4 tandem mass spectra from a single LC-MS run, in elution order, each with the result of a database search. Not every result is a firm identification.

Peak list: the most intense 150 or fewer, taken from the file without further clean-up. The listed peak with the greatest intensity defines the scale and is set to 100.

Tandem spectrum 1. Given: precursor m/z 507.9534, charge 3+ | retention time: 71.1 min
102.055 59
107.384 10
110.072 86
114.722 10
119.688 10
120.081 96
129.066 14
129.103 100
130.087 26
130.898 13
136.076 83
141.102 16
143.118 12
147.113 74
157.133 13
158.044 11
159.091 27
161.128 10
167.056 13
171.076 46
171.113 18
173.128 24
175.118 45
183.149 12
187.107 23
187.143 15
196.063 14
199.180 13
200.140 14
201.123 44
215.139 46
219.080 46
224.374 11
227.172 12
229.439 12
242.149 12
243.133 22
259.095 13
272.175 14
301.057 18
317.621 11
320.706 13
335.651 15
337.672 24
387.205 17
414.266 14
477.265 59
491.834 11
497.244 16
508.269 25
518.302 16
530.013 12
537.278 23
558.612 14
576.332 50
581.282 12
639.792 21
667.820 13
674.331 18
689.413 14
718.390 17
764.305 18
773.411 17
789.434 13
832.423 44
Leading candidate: RIFTEANLVSVGSK selected as M+1 (prob. 0.90)
Share of listed intensity explained: 35%
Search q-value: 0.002
Protein: Midasin (Mdn1, A2ANY6)
Identified fragments:
- 147.11: y1
- 477.27: y5
- 576.33: y6
- 689.41: y7
- 518.30: b4
- 718.39: b6
- 832.42: b7
- 129.10: y1-H2O
- 130.09: y1-NH3
- 187.11: y4-NH3++
- 102.06: Imm-E
- 120.08: Imm-F

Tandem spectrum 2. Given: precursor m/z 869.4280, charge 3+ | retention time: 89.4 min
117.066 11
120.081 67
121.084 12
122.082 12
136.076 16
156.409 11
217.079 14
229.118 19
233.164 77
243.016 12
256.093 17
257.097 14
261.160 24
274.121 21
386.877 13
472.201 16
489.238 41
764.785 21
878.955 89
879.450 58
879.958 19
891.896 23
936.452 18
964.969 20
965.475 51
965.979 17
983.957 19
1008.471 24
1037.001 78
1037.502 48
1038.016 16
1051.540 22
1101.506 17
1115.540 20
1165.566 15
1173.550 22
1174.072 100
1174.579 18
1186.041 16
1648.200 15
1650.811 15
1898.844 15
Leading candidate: FLGSEGSGN(+0.98)GQFLRPQGVAVDQEGR (prob. 0.60); other (prob. 0.40)
Identified fragments:
- 489.24: y4
- 878.96: y16++
- 964.97: y18++
- 1037.00: y20++
- 1173.55: y23++
- 261.16: b2
- 233.16: a2
- 217.08: internal SE
- 472.20: internal VDQE
- 120.08: Imm-F
- 121.08: Imm-F iso1
- 879.45: y16++ iso1
- 879.96: y16++ iso2
- 1037.50: y20++ iso1

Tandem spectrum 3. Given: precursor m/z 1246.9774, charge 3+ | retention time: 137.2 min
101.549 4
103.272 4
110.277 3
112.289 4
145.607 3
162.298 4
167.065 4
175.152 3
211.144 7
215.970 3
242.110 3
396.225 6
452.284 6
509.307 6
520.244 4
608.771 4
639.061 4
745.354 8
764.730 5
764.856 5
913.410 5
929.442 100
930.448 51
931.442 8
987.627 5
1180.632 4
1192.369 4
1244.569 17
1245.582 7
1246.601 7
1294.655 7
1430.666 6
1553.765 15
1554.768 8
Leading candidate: LGPQLPANFEQVC(+57.02)VPLIQSTISVDSIPSPQGNSSR selected as M+3 (prob. 0.90)
Share of listed intensity explained: 74%
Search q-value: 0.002
Protein: Telomere-associated protein RIF1 (Rif1, Q6PR54)
Identified fragments:
- 520.24: y5
- 745.35: y7
- 929.44: y9
- 1244.57: y12
- 1430.67: y14
- 396.23: b4
- 509.31: b5
- 1294.66: b12
- 1553.77: b14
- 211.14: internal LP
- 452.28: internal PLIQ
- 930.45: y9 iso1
- 1245.58: y12 iso1
- 1554.77: b14 iso1

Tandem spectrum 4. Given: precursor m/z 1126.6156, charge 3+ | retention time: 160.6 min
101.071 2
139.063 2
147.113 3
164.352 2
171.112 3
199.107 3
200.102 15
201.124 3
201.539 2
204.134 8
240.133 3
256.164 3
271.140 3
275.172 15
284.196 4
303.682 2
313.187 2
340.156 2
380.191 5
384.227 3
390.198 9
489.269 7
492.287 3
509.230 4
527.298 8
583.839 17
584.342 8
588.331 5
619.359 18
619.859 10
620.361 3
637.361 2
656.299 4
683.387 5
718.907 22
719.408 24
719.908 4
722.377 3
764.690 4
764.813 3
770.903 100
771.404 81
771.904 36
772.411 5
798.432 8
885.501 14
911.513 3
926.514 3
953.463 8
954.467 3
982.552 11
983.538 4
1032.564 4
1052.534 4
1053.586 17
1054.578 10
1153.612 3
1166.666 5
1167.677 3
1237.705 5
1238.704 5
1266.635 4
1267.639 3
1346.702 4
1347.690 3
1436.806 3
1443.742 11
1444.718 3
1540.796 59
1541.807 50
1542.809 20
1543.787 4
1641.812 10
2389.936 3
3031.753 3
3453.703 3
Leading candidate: LGLAEQSVLAALAQAVSLTPPGQEFPTVVVDAGK selected as M+1 (prob. 0.99)
Share of listed intensity explained: 72%
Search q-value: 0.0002
Protein: DNA ligase 1 (Lig1, P37913)
Identified fragments:
- 147.11: y1
- 204.13: y2
- 275.17: y3
- 390.20: y4
- 489.27: y5
- 588.33: y6
- 885.50: y9
- 1032.56: y10
- 1346.70: y13
- 1443.74: y14
- 722.38: y14++
- 1540.80: y15
- 770.90: y15++
- 171.11: b2
- 284.20: b3
- 798.43: b8
- 911.51: b9
- 982.55: b10
- 1053.59: b11
- 1166.67: b12
- 1237.71: b13
- 1436.81: b15
- 1153.61: y23-H2O++
- 199.11: internal TP
- 200.10: internal AQ
- 201.12: internal SL
- 256.16: internal LAA
- 271.14: internal AQA
- 313.19: internal LAQ
- 380.19: internal PPGQ
- 509.23: internal PPGQE
- 656.30: internal PPGQEF
- 101.07: Imm-Q
- 771.40: y15++ iso1
- 771.90: y15++ iso2
- 772.41: y15++ iso3
- 1167.68: b12 iso1
- 1238.70: b13 iso1
- 1541.81: y15 iso1
- 1542.81: y15 iso2

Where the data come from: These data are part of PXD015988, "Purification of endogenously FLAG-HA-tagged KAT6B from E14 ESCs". organism=Mus musculus. The sample: strain: E14 embryonic stem cells; material: nuclear extract; genotype: endogenous N-terminal FLAG-HA-tagged Kat6b; treatment: FLAG affinity purification, bait KAT6B; extract: anti-FLAG pull-down eluate, in-gel trypsin digest. The proteins had been digested by trypsin. MS/MS on Orbitrap Fusion Lumos, fragmentation by HCD.